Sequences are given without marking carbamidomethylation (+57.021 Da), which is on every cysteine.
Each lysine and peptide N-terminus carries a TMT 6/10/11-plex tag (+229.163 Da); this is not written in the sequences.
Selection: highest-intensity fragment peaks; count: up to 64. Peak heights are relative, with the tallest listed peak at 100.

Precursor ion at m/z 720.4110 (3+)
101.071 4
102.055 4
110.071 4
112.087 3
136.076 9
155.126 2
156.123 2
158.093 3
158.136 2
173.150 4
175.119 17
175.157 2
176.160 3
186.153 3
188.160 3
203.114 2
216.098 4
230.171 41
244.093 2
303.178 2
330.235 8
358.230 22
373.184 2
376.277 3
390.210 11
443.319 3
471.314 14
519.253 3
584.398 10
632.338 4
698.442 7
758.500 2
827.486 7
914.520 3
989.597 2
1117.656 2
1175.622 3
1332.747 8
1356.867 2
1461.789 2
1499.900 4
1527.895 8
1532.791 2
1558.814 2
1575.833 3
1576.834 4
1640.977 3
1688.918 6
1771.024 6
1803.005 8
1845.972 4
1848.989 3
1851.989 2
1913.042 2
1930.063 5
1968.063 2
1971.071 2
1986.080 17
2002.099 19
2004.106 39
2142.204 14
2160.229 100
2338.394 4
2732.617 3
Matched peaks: 101.07: Imm-Q; 102.06: Imm-E; 112.09: Imm-R-17; 158.09: y1-17; 175.12: y1; 230.17: cleaved tag; 303.18: y2; 330.24: a1; 358.23: b1; 373.18: y3-17; 390.21: y3; 443.32: a2; 471.31: b2; 519.25: y4; 584.40: b3; 632.34: y5; 698.44: b4; 827.49: b5; 914.52: b6; 989.60: y6; 1117.66: y7; 1332.75: y9; 1461.79: y10; 1499.90: a9; 1527.90: b9; 1558.81: y11-17; 1575.83: y11; 1576.83: y11+i; 1640.98: b10; 1688.92: y12
Best candidate: QLLNESQQKIESQR [99%]
Mods: only the fixed ones; Elemental formula: C86[13C]8H161N25[15N]2O30; Calculated monoisotopic mass: 2158.2112 Da; Precursor error: -0.0 ppm; Matched intensity: 43%; Species: Homo sapiens; Neutral mass: 2158.211 Da; Residues whose order the peaks leave open: none

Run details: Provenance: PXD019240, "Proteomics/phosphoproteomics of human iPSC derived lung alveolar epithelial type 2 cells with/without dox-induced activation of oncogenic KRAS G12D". Sample source (organism): Homo sapiens. Experimental condition: strain: iPSC line with NKX2-1 GFP and SFTPC tdTomato reporters; material: iPSC-derived alveolar epithelial type 2 cells; genotype: doxycycline-inducible KRAS G12D in AAVS1; extract: whole proteome; tmt mix: doxycycline vs vehicle. Cleaved with trypsin. MS instrument: Q Exactive HF-X. The software merged each recognised isotope cluster into one peak at charge 1.